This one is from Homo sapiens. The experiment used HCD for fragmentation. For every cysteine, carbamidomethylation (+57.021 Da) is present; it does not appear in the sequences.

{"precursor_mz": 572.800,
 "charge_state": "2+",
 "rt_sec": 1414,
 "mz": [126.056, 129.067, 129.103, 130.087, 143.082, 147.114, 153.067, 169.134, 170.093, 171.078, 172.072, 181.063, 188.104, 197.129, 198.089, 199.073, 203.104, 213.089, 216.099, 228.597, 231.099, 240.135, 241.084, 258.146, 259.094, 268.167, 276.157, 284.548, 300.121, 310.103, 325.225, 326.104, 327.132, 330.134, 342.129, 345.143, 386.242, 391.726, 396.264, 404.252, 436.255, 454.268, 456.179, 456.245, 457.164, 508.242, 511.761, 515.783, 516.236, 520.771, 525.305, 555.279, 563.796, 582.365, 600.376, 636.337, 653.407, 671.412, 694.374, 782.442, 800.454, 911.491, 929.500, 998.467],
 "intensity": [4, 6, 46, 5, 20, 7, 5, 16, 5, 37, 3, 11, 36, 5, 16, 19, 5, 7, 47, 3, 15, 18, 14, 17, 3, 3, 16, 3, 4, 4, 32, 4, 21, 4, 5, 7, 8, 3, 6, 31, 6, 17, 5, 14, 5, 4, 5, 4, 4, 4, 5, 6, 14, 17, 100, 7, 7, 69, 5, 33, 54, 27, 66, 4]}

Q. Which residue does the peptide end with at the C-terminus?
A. The residue is lysine (K).

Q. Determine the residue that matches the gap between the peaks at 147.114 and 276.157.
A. Difference 129.043, in line with glutamate (E) (residue mass 129.043).

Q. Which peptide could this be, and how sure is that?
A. NTQ[+0.9840]EAPVKEK
Estimated confidence: confident
Other possibilities: none

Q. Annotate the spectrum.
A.
129.103 y1-H2O
130.087 y1-NH3
147.114 y1
169.134 PV-CO internal
188.104 a2
197.129 PV internal
198.089 b2-H2O
199.073 b2-NH3
203.104 TQ[+0.9840]-CO internal
213.089 TQ[+0.9840]-H2O internal
216.099 b2
231.099 TQ[+0.9840] internal
241.084 Q[+0.9840]E-H2O internal
258.146 y2-H2O
259.094 Q[+0.9840]E internal
268.167 APV internal
276.157 y2
325.225 PVK internal
327.132 b3-H2O
330.134 Q[+0.9840]EA internal
345.143 b3
386.242 y3-H2O
391.726 y7-H2O^2
396.264 APVK internal
404.252 y3
454.268 PVKE internal
456.179 b4-H2O
456.245 y8-H2O^2
457.164 b4-NH3
515.783 y9^2
563.796 parent-H2O^2
582.365 y5-H2O
600.376 y5
653.407 y6-H2O
671.412 y6
782.442 y7-H2O
800.454 y7
911.491 y8-H2O
929.500 y8

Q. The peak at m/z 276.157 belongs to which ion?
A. You are looking at y2 at m/z 276.157, which corresponds to the last 2 residues (EK), charge 1+.